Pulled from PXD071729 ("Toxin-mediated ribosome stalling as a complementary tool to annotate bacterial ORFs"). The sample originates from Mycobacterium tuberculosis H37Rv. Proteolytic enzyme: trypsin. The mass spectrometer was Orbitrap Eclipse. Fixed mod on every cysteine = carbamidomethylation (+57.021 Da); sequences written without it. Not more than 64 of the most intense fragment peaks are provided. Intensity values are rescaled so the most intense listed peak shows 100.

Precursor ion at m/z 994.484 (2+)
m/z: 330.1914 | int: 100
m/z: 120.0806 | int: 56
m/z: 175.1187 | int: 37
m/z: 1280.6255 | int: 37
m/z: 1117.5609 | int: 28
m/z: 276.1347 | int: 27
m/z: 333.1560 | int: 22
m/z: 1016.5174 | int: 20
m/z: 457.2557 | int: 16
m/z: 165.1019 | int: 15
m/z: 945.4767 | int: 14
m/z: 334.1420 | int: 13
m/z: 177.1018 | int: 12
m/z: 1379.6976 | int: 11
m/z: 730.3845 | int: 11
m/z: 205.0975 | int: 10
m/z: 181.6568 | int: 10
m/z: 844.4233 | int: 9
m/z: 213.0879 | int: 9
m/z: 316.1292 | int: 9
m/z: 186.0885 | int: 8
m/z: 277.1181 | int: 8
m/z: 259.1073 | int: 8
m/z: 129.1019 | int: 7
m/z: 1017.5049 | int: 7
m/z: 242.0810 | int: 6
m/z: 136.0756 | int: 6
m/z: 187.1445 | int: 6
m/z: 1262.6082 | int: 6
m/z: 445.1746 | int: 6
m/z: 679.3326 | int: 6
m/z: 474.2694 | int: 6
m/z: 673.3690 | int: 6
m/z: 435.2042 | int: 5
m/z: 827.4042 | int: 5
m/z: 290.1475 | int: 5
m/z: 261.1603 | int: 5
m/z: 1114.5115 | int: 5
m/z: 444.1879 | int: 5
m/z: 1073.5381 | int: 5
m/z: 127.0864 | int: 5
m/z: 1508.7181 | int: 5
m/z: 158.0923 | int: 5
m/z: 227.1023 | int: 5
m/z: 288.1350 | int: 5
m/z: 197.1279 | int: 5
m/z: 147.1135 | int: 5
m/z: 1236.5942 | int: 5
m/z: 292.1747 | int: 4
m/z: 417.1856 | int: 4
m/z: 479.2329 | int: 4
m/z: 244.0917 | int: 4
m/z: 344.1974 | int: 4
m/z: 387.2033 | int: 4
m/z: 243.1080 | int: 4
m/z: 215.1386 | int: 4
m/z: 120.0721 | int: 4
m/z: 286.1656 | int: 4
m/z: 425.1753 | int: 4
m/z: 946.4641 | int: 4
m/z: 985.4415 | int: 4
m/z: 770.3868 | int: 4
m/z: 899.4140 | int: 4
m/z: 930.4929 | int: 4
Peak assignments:
mz,ion
120.0806,immonium F
136.0756,immonium Y
158.0923,y1-NH3
175.1187,y1
177.1018,int. GF-CO
186.0885,int. QG
205.0975,int. GF
243.1080,int. NGA
259.1073,b2-NH3
276.1347,b2
277.1181,int. FE
290.1475,y2
316.1292,b3-NH3
333.1560,b3
334.1420,int. GFE
474.2694,y4
673.3690,y6
730.3845,y7
827.4042,y8-NH3
844.4233,y8
945.4767,y9
1016.5174,y10
1117.5609,y11
1262.6082,y12-H2O
1280.6255,y12
1379.6976,y13
1508.7181,y14
Leading candidate: FQGFEVYTATNGAQALDR 0.99
Modifications: none | Molecular formula: C88H130N24O29 | Share of listed intensity explained: 56% | Bond coverage: 14 of 17 | Measured neutral mass: 1986.953 Da | Order not shown by the fragments: F1-Q2, A13-Q14, A15-L16